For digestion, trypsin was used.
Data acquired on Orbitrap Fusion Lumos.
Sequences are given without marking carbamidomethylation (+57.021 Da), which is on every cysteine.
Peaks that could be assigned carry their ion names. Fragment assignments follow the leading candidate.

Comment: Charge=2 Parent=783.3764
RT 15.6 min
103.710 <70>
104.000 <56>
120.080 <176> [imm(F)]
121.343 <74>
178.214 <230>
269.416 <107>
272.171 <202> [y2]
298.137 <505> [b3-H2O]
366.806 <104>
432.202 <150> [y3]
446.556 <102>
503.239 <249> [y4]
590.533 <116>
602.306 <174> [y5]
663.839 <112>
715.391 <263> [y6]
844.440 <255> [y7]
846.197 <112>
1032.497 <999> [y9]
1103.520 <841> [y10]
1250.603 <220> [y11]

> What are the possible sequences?
DSLFAGMELVACPR
Match confidence: 99%

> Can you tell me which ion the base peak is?
m/z 1032.497, ion y9, the last 9 residues (GMELVACPR), charge 1+.